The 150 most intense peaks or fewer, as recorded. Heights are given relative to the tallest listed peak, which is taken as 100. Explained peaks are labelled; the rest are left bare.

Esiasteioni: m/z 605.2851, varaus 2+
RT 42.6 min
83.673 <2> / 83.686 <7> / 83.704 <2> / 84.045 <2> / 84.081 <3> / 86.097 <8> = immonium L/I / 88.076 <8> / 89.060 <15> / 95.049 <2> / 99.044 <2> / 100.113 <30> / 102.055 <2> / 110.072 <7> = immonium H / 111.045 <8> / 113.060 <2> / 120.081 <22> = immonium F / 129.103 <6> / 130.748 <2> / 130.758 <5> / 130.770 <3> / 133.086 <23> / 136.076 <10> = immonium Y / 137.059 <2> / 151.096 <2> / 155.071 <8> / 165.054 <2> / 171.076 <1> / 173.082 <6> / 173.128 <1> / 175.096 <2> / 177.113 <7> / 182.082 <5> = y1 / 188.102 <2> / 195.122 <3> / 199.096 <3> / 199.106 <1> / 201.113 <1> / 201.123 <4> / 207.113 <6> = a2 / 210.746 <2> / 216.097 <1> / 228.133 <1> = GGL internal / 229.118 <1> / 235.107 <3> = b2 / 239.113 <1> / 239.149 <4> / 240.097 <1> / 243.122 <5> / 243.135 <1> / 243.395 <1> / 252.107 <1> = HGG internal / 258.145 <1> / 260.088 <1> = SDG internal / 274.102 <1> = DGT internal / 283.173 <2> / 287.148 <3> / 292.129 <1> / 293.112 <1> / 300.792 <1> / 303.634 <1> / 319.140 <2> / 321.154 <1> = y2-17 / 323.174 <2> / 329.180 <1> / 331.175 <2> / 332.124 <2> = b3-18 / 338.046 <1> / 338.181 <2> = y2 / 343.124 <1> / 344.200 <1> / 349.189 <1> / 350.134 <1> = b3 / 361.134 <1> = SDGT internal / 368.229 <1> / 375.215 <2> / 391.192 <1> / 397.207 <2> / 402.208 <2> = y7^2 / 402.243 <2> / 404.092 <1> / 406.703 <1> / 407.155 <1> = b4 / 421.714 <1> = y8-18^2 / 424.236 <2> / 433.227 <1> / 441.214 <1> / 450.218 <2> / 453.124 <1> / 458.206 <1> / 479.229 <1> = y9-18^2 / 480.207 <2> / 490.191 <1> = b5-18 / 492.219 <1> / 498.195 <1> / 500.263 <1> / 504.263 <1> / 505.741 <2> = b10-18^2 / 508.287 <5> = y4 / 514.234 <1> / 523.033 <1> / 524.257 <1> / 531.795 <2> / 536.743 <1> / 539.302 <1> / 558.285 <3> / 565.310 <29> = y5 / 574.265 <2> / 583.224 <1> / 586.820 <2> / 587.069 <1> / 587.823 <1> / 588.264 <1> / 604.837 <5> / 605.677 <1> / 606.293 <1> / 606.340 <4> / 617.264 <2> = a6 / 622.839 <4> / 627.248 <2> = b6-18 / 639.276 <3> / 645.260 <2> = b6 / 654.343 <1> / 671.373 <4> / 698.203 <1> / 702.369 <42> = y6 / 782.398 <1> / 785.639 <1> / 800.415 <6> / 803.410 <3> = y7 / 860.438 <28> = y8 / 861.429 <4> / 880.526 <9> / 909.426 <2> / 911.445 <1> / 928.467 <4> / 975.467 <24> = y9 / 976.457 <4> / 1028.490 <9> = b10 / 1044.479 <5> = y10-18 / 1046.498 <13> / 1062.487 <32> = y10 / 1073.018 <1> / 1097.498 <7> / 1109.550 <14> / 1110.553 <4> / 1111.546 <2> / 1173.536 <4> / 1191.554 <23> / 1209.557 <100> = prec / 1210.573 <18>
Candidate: FSDGTHGGLRY, probability 99%
PTMs: none
Formula: C53H76N16O17
Calculated monoisotopic mass: 1208.5574 Da
Bonds covered: 9 of 10
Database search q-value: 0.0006
Protein's organism: Homo sapiens
Order taken from the database: G8-L9

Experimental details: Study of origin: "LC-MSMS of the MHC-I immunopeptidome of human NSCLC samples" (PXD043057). The sample derives from Homo sapiens. Prep note: protease digestion skipped. Tandem mass spectra were obtained on orbitrap.